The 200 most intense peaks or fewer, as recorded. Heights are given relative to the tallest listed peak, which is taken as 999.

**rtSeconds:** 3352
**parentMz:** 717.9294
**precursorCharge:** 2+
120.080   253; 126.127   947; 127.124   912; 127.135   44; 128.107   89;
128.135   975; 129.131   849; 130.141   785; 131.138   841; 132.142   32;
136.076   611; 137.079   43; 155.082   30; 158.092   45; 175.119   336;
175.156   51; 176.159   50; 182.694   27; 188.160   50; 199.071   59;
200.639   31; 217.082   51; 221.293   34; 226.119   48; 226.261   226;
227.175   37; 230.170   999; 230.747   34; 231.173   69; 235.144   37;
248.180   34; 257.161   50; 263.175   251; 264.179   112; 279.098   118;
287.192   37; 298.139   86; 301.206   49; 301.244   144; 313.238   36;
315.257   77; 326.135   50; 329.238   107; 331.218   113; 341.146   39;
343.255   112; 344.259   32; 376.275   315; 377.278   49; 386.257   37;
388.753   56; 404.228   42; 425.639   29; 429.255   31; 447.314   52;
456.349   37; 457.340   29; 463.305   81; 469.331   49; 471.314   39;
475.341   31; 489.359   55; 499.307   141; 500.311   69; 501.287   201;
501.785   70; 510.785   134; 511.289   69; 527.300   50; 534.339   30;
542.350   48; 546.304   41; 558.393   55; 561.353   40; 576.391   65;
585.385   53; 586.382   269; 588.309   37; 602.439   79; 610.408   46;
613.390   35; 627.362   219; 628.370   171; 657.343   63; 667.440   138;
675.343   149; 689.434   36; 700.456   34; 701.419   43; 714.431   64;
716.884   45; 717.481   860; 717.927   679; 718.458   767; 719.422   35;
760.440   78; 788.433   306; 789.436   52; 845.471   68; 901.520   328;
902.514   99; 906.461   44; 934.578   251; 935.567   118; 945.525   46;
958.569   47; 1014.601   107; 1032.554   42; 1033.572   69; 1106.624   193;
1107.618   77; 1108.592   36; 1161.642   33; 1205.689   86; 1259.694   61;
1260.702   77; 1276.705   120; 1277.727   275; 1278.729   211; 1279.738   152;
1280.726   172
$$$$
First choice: [TMT6plex]-VGDSSLLIFVR [almost certain, 99%]
Elemental formula: C63[13C]4H112N15[15N]O18
Precursor mass error: -0.2 ppm
Backbone bonds with an ion: 9 of 10
Protein match: GAS2-like protein 1 (GAS2L1, Q99501)
Stretches of unproven order: F9-V10
Assigned peaks: imm(F) at 120.08, reporter at 126.13, reporter at 127.12, reporter at 127.14, reporter at 128.14, reporter at 129.13, reporter at 130.14, reporter at 131.14, reporter M+1 at 132.14, y1-17 at 158.09, y1 at 175.12, intact tag at 230.17, intact tag M+1 at 231.17, y2-17 at 257.16, a1 at 301.24, b1 at 329.24, b2 at 386.26, y3-17 at 404.23, b3 at 501.29, y4 at 534.34, b4 at 588.31, b5-18 at 657.34, b5 at 675.34, p(2+) at 717.93, a6 at 760.44, b6 at 788.43, b6 M+1 at 789.44, b7 at 901.52, y8 at 934.58, b8 at 1014.60, y9-17 at 1032.55, y10 at 1106.62, y10 M+1 at 1107.62

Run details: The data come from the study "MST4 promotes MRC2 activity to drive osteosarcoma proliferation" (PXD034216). In terms of species, the sample is from Homo sapiens. The sample: strain: SaOS-2; material: osteosarcoma cells; tmt mix: MST4 overexpression and empty vector control, three replicates each. Proteins were cut into peptides with trypsin. Run on Orbitrap Fusion, fragmented with HCD.